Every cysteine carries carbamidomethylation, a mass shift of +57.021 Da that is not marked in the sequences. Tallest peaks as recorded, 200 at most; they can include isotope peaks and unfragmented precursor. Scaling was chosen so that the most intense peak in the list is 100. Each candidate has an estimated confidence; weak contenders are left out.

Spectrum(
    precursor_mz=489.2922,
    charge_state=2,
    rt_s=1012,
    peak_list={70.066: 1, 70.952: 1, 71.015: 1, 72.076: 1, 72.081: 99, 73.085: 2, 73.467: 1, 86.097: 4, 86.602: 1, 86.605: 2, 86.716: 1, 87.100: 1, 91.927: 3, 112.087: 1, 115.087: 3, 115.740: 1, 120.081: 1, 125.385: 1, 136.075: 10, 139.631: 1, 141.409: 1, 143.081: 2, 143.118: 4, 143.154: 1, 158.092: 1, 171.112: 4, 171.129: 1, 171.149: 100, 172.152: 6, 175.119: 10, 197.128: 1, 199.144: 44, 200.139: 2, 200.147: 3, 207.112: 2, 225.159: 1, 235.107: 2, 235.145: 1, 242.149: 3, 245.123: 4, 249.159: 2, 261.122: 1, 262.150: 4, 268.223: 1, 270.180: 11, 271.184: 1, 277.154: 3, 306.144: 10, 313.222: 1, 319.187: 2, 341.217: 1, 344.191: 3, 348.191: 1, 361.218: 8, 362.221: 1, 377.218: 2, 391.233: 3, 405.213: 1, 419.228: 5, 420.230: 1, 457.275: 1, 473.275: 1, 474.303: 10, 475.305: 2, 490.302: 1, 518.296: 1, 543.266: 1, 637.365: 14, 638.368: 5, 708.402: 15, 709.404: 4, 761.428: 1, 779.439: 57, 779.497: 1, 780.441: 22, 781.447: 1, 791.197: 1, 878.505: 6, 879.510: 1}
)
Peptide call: VVAAYLVSR - 0.99
Elemental formula: C45H76N12O12 | Theoretical neutral mass: 976.5706 Da | Precursor error: -0.7 ppm | Matched intensity: 95% | Backbone bonds with an ion: 8 of 8 | Protein's organism: Acetivibrio thermocellus | Observed mass: 976.570 Da | Stretches of unproven order: none
Fragment ions:
| m/z | ion |
|---|---|
| 175.119 | y1 |
| 262.150 | y2 |
| 361.218 | y3 |
| 474.303 | y4 |
| 637.365 | y5 |
| 319.187 | y5^2 |
| 708.402 | y6 |
| 779.439 | y7 |
| 878.505 | y8 |
| 199.144 | b2 |
| 270.180 | b3 |
| 341.217 | b4 |
| 158.092 | y1-NH3 |
| 245.123 | y2-NH3 |
| 344.191 | y3-NH3 |
| 457.275 | y4-NH3 |
| 761.428 | y7-H2O |
| 171.149 | a2 |
| 313.222 | a4 |
| 115.087 | internal AA-CO |
| 143.081 | internal AA |
| 143.118 | internal VA-CO |
| 171.112 | internal VA |
| 207.112 | internal AY-CO |
| 235.107 | internal AY |
| 242.149 | internal VAA |
| 249.159 | internal YL-CO |
| 277.154 | internal YL |
| 306.144 | internal AAY |
| 348.191 | internal AYL |
| 405.213 | internal VAAY |
| 419.228 | internal AAYL |
| 72.081 | immonium V |
| 86.097 | immonium L/I |
| 112.087 | immonium R-NH3 |
| 136.075 | immonium Y |
| 73.085 | immonium V M+1 |
| 172.152 | a2 M+1 |
| 200.147 | b2 M+1 |
| 271.184 | b3 M+1 |
| 362.221 | y3 M+1 |
| 420.230 | internal AAYL M+1 |
| 475.305 | y4 M+1 |
| 638.368 | y5 M+1 |
| 709.404 | y6 M+1 |
| 780.441 | y7 M+1 |
| 781.447 | y7 M+2 |
| 879.510 | y8 M+1 |

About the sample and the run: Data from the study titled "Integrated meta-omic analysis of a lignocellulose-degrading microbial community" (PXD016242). Experimental condition: organism: SEM1b microbial consortium (Ruminiclostridium thermocellum, Coprothermobacter proteolyticus, Methanothermobacter thermautotrophicus and others); material: cells from culture; medium: spruce cellulose medium; time: 18 h. The enzyme used for digestion was trypsin. MS/MS on Q Exactive, fragmentation by HCD.